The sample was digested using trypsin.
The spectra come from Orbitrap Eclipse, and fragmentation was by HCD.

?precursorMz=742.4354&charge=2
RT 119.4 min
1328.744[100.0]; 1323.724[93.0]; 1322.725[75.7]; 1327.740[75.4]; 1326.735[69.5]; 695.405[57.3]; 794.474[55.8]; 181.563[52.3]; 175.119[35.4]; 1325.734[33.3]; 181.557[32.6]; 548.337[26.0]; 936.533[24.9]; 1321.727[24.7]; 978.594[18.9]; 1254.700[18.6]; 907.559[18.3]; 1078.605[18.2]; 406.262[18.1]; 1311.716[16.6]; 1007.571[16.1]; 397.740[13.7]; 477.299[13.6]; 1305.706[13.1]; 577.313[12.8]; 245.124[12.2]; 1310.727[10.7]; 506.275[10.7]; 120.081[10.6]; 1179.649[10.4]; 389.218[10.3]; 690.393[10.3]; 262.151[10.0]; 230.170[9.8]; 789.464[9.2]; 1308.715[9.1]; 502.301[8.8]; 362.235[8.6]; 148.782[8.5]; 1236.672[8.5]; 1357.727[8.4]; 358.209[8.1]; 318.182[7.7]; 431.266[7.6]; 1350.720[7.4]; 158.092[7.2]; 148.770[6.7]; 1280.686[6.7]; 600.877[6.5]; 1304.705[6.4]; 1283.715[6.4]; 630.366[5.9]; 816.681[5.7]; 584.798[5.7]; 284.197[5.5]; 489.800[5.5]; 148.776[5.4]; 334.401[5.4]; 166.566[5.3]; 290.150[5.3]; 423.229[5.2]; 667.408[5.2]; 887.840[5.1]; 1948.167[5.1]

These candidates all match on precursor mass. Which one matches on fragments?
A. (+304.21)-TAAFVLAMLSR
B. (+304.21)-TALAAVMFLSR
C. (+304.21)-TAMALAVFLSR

A - (+304.21)-TAAFVLAMLSR.

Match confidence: almost certain, 99%
Peak labels: [(175.119, "y(1)"), (262.151, "y(2)"), (506.275, "y(4)"), (577.313, "y(5)"), (690.393, "y(6)"), (789.464, "y(7)"), (936.533, "y(8)"), (1007.571, "y(9)"), (1078.605, "y(10)"), (406.262, "b(1)"), (477.299, "b(2)"), (548.337, "b(3)"), (695.405, "b(4)"), (794.474, "b(5)"), (907.559, "b(6)"), (978.594, "b(7)"), (158.092, "y(1)-17"), (245.124, "y(2)-17"), (358.209, "y(3)-17"), (667.408, "a(4)"), (284.197, "VLA internal"), (290.150, "AAF internal"), (318.182, "AFV internal"), (389.218, "AAFV internal"), (431.266, "AFVL internal"), (120.081, "F immonium")]